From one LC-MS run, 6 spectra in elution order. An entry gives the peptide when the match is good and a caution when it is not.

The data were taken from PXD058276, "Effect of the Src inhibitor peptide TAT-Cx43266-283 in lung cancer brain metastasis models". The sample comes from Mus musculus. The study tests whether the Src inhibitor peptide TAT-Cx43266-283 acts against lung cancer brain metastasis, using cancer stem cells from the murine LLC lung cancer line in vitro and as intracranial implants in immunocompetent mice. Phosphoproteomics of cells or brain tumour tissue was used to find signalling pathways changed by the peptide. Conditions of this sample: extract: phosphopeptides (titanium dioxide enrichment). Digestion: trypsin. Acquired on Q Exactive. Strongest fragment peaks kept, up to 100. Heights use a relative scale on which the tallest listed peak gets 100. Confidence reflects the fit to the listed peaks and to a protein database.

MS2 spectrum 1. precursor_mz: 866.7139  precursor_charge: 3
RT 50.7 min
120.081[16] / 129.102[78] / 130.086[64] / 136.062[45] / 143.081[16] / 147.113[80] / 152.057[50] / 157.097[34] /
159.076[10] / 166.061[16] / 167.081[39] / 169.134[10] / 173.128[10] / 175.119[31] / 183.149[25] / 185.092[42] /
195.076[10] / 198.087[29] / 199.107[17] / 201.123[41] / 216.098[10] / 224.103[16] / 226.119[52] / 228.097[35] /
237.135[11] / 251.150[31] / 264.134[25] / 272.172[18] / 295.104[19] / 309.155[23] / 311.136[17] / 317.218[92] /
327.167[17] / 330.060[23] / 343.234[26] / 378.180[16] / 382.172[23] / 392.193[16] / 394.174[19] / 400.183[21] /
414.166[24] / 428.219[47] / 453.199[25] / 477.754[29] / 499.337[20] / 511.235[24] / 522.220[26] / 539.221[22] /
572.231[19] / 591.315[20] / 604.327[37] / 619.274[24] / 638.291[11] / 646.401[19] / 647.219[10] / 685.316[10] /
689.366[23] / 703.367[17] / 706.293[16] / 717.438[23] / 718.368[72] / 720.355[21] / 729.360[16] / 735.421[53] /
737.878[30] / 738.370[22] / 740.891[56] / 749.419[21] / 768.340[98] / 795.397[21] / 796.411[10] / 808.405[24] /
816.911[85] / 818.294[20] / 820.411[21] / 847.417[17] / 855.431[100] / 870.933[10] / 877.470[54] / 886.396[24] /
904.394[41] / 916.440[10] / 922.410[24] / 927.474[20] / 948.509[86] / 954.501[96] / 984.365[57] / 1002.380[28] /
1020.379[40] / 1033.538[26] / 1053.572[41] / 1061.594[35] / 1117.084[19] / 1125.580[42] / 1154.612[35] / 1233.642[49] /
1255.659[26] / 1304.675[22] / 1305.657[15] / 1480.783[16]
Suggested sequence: SS[Phospho]S[Phospho]SVHLMEPQTTVVHNATDGIK
Conf.: speculative, 20%
Lower-ranked matches: SS[Phospho]SS[Phospho]VHLMEPQTTVVHNATDGIK (speculative, 20%); S[Phospho]SSS[Phospho]VHLMEPQTTVVHNATDGIK (speculative, 15%); S[Phospho]S[Phospho]SSVHLMEPQTTVVHNATDGIK (speculative, 15%)
Annotation, taking the likeliest candidate: y8 at 855.431, y9 at 954.501, y3 at 317.218, y1 at 147.113, y1-H2O at 129.102, y7 at 718.368, y1-NH3 at 130.086, y14++ at 740.891, y8++ at 428.219, y10 at 1053.572, b9-H3PO4 at 1020.379, y6 at 604.327, y11 at 1154.612, y9++ at 477.754, y12 at 1255.659, int(HLME) at 511.235, int(PQT-H2O) at 309.155, y17++ at 927.474, int(PQT) at 327.167, y14 at 1480.783, b6-H3PO4 at 647.219, y15-H2O++ at 796.411, y16++ at 870.933

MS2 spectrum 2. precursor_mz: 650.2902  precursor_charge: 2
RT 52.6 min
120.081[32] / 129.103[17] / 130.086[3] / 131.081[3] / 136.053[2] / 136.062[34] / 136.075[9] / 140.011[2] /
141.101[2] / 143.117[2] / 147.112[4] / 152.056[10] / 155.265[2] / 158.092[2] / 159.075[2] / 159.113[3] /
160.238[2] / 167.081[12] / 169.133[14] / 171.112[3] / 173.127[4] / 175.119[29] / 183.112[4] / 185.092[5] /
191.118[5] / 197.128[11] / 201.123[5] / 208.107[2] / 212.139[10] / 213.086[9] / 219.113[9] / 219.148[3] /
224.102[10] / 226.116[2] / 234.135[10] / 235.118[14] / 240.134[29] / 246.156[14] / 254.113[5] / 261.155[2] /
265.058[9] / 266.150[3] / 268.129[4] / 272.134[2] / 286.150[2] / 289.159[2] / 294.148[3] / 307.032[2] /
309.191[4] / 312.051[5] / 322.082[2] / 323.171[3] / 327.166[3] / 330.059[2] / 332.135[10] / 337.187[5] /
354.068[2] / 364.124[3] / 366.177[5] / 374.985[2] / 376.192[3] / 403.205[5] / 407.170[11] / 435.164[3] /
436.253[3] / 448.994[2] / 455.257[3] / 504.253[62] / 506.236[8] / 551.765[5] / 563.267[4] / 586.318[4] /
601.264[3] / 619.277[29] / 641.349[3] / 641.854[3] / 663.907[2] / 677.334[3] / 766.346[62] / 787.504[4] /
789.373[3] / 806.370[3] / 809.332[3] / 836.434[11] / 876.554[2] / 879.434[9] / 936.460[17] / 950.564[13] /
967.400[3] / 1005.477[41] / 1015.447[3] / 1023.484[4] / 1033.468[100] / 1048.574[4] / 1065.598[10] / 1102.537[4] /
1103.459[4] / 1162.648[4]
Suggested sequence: VPS[Phospho]GLFDTNNR
Conf.: firm, 99%
PTMs: phosphorylation on S3 | Calculated monoisotopic mass: 1298.5656 Da | Error: +0.2 ppm | Intensity explained: 40% | Protein: DENN domain-containing protein 4C (Dennd4c, A6H8H2) | Order taken from the database: V1-P2
Annotation: y6 at 766.346, y4 at 504.253, y9-H3PO4 at 1005.477, imm. F at 120.081, y5 at 619.277, y1 at 175.119, y8 at 936.460, a2 at 169.133, b2 at 197.128, y7 at 879.434, y10-H3PO4++ at 551.765, y3 at 403.205, y9 at 1103.459, y10-H3PO4 at 1102.537, b3 at 364.124, b5-H3PO4 at 436.253, y5-H2O at 601.264, b3-H3PO4 at 266.150, b4-H3PO4 at 323.171, int(PS[Phospho]GL) at 435.164, y1-NH3 at 158.092, y2 at 289.159, y2-NH3 at 272.134, int(PS[Phospho]G) at 322.082

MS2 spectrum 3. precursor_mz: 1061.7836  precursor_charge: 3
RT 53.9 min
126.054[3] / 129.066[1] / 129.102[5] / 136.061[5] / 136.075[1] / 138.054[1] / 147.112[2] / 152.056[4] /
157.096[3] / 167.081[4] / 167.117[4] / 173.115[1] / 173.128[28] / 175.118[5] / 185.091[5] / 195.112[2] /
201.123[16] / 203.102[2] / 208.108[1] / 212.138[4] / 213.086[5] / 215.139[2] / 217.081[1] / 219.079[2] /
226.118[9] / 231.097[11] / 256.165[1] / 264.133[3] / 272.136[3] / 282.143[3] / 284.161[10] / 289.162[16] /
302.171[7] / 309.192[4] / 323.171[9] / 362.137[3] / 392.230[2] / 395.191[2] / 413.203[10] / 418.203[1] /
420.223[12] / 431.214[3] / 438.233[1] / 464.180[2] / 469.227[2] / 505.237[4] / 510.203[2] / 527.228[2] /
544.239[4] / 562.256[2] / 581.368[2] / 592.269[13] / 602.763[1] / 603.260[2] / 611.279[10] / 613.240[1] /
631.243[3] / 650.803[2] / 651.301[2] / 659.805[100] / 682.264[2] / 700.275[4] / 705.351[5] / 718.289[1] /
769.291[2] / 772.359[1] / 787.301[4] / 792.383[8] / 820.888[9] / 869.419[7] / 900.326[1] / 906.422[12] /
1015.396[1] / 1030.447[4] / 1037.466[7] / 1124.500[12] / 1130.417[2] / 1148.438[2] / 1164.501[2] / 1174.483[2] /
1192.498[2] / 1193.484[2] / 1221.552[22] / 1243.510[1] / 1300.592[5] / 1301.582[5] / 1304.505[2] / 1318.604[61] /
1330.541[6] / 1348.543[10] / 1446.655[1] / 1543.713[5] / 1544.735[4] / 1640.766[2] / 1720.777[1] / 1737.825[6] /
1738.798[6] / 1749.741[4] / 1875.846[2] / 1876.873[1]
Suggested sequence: SLTEMSSDFGHSS[Phospho]PPPQPPSMNSLSSENR
Conf.: fair, 70%
Lower-ranked matches: SLTEMSSDFGHS[Phospho]SPPPQPPSMNSLSSENR (speculative, 15%); SLTEMSS[Phospho]DFGHSSPPPQPPSMNSLSSENR (speculative, 5%)
Protein: Ubiquitin carboxyl-terminal hydrolase CYLD (Cyld, Q80TQ2)
Annotation, taking the likeliest candidate: y12++ at 659.805, y12 at 1318.604, a2 at 173.128, y11 at 1221.552, b2 at 201.123, y2 at 289.162, y5 at 592.269, y10 at 1124.500, y8 at 906.422, int(PPPQ) at 420.223, int(TE) at 231.097, y11++ at 611.279, b13-H3PO4 at 1348.543, b3-H2O at 284.161, b4-H2O at 413.203, int(PQ) at 226.118, int(PPQ) at 323.171, y15++ at 820.888, y7 at 792.383, y16++ at 869.419, y9 at 1037.466, b3 at 302.171, y16 at 1737.825, int(PS) at 185.091, y12-NH3 at 1301.582, y14 at 1543.713, int(TE-H2O) at 213.086, y1 at 175.118, y12-H2O at 1300.592, y6 at 705.351, y4 at 505.237, int(PP-CO) at 167.117, b5-H2O at 544.239, int(PS-H2O) at 167.081, int(PPS-H2O) at 264.133, int(TEM) at 362.137, b4 at 431.214, int(PS-CO) at 157.096, int(PPS) at 282.143, y2-NH3 at 272.136, int(PP) at 195.112, y11-NH3++ M+1 at 603.260, int(LT) at 215.139, y15 at 1640.766, y12-H2O++ M+1 at 651.301, b11-H2O at 1174.483, y12-H2O++ at 650.803, b11 at 1192.498, int(PPSMN) at 527.228, a11 at 1164.501, int(TE-CO) at 203.102, int(MS) at 219.079, b5 at 562.256, y13 at 1446.655, y11-NH3++ at 602.763, y3 at 418.203, int(SE) at 217.081, y14++ at 772.359

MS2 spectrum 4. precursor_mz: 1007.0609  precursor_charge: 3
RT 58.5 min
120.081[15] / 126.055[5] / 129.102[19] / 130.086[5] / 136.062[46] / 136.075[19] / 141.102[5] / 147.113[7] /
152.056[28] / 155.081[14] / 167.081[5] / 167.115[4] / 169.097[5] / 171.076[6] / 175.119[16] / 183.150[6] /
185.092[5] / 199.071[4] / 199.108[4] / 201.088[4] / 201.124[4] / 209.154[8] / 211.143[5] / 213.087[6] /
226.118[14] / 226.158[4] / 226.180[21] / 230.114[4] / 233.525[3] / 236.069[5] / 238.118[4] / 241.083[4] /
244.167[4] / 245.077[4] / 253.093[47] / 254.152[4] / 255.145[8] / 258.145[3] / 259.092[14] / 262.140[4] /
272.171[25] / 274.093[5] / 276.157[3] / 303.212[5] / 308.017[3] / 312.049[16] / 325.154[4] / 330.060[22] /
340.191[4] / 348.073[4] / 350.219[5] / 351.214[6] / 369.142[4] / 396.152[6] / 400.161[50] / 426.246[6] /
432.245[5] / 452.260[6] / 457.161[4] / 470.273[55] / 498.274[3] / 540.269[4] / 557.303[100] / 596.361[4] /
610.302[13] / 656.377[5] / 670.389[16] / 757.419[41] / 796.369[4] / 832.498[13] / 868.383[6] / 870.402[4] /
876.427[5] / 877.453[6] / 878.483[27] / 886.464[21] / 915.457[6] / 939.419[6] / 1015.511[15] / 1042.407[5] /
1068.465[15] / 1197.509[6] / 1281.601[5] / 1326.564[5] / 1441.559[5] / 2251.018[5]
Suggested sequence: DHFPIEEAEEEDTS[Phospho]S[Phospho]QEESISPTPR
Conf.: tentative, 60%
Lower-ranked matches: DHFPIEEAEEEDT[Phospho]SS[Phospho]QEESISPTPR (speculative, 20%); DHFPIEEAEEEDT[Phospho]S[Phospho]SQEESISPTPR (speculative, 15%)
Protein: Protein TANC1 (Tanc1, Q0VGY8)
Annotation, taking the likeliest candidate: y5 at 557.303, y4 at 470.273, b3 at 400.161, b2 at 253.093, y7 at 757.419, y2 at 272.171, y8 at 886.464, y6 at 670.389, y1 at 175.119, y9 at 1015.511, imm. F at 120.081, b9 at 1068.465, int(EE) at 259.092, b5 at 610.302, y2-NH3 at 255.145, int(PI-CO) at 183.150, b8 at 939.419, b7 at 868.383, y4-H2O at 452.260, b10 at 1197.509, b11 at 1326.564, b12 at 1441.559, int(SP) at 185.092, int(SP-H2O) at 167.081, int(PI) at 211.143, int(EA) at 201.088, int(SI) at 201.124, int(EE-H2O) at 241.083, int(PT) at 199.108, int(PIEEA) at 540.269, int(ED) at 245.077

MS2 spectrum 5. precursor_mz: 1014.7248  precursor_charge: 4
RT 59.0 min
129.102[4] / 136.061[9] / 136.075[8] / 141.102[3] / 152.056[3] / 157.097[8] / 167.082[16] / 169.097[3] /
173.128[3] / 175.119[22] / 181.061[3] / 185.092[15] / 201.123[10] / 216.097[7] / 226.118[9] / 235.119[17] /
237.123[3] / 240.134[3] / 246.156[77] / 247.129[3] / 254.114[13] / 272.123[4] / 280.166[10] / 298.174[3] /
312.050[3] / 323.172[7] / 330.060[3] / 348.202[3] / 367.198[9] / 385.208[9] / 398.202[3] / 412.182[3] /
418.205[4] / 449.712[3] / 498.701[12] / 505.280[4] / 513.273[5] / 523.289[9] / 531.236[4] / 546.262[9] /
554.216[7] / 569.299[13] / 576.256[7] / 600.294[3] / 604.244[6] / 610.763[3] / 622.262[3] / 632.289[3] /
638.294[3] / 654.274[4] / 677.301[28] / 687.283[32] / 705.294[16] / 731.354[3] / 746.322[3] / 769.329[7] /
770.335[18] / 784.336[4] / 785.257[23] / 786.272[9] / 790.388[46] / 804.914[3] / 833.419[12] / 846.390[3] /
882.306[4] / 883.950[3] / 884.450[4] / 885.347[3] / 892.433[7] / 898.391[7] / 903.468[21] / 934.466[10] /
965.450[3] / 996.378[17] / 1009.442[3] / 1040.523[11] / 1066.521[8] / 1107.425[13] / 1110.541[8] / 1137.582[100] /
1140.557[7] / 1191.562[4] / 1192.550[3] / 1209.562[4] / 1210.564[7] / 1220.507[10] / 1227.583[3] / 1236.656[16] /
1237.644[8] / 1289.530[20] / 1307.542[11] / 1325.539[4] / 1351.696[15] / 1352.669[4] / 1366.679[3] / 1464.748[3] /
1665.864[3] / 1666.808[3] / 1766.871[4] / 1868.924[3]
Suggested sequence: EPSGNHT[Phospho]PPQLSPSLSQSTYTTGGSLDVPHIIMQGDAR
Conf.: tentative, 50%
Lower-ranked matches: EPS[Phospho]GNHTPPQLSPSLSQSTYTTGGSLDVPHIIMQGDAR (tentative, 45%)
Protein: Ankyrin repeat and sterile alpha motif domain-containing protein 1B (Anks1b, Q8BIZ1)
Annotation, taking the likeliest candidate: y10 at 1137.582, y2 at 246.156, y7 at 790.388, y6 at 677.301, b7-H2O at 785.257, y1 at 175.119, y8 at 903.468, int(PH) at 235.119, int(PS-H2O) at 167.082, b7-H3PO4 at 705.294, y11 at 1236.656, y12 at 1351.696, int(PS) at 185.092, int(SPS-H2O) at 254.114, b10-H2O at 1107.425, y10++ at 569.299, y16++ at 833.419, b12-H2O at 1307.542, y9 at 1040.523, y18++ at 934.466, int(LS) at 201.123, b11-H2O at 1220.507, int(LSP-H2O) at 280.166, int(PQ) at 226.118, int(LSPS) at 385.208, y5 at 546.262, int(PPQLS) at 523.289, y20++ at 1066.521, int(PS-CO) at 157.097, imm. Y at 136.075, int(SQ) at 216.097, b10-H2O++ at 554.216, b11-H3PO4 at 1140.557, int(PPQ) at 323.172, b6-H2O at 604.244, b8-H2O at 882.306, y17++ M+1 at 884.450, y17 at 1766.871, b12-H2O++ at 654.274, int(SPS) at 272.123, y4 at 418.205, b12 at 1325.539, int(LS-CO) at 173.128, y16 at 1665.864, int(LSP) at 298.174, y17++ at 883.950, b6 at 622.262, y13 at 1464.748, b16-H2O++ at 846.390, b12-H3PO4 at 1227.583, int(PSLSQS) at 600.294, b14-H2O++ at 746.322, int(PHI) at 348.202, y15++ at 804.914, b11-H2O++ at 610.763

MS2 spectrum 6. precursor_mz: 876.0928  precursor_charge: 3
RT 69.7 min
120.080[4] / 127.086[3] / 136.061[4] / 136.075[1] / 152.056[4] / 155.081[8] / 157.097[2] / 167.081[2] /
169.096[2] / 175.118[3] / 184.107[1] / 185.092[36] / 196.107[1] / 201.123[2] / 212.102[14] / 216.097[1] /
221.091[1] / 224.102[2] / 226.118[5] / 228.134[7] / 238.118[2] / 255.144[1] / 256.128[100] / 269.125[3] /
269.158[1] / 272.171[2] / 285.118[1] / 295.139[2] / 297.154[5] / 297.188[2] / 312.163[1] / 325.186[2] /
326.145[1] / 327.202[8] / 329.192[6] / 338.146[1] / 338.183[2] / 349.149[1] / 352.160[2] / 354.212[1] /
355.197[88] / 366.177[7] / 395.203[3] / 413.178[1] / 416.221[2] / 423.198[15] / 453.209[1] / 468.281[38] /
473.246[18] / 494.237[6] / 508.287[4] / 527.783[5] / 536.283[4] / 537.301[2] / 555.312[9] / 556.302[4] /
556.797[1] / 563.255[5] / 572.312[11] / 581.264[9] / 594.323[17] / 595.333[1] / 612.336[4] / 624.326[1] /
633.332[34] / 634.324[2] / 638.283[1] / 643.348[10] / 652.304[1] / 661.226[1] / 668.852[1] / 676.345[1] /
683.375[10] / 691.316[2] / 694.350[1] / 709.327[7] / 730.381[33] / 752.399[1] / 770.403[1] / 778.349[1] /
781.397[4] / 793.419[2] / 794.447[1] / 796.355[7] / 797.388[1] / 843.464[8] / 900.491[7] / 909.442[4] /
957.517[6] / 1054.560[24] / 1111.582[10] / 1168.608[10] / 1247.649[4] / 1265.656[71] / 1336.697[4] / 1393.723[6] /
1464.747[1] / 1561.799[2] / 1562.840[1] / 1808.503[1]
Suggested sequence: [Acetyl]-AAAVLSGASAGS[Phospho]PAGAPGGPGGLSAVGSGPR
Conf.: firm, 98%
PTMs: acetylation on the N-terminus and phosphorylation on S12 | Calculated monoisotopic mass: 2625.2548 Da | Error: +0.7 ppm | Intensity explained: 87% | Protein: Proline-, glutamic acid- and leucine-rich protein 1 (Pelp1, Q9DBD5) | Order taken from the database: A1-A2, A10-S12
Annotation: b3 at 256.128, b4 at 355.197, y15 at 1265.656, b5 at 468.281, b2 at 185.092, y15++ at 633.332, y8 at 730.381, y12 at 1054.560, y5 at 473.246, b7-H2O at 594.323, int(PGGPGG) at 423.198, int(PGG) at 212.102, y6 at 572.312, y7 at 643.348, y13 at 1111.582, b8 at 683.375, y14 at 1168.608, b6 at 555.312, int(PG) at 155.081, a4 at 327.202, y9 at 843.464, y10 at 900.491, a3 at 228.134, int(PGGPG) at 366.177, y17 at 1393.723, y3 at 329.192, y11 at 957.517, y12++ at 527.783, int(PAGA) at 297.154, int(PAG) at 226.118, b7 at 612.336, y16 at 1336.697, y19++ at 781.397, y15-H2O at 1247.649, y13++ at 556.302, y1 at 175.118, int(PG-CO) at 127.086, int(GGPG) at 269.125, y2 at 272.171, int(PGGL) at 325.186, y19 at 1561.799, y4 at 416.221, b6-H2O at 537.301, int(LS) at 201.123, b3-H2O at 238.118, int(PA) at 169.096, a2 at 157.097, b2-H2O at 167.081, y15-H2O++ at 624.326, b9-H2O at 752.399, y18 at 1464.747, int(SGA) at 216.097, y16++ at 668.852, y3-NH3 at 312.163, y2-NH3 at 255.144, b9 at 770.403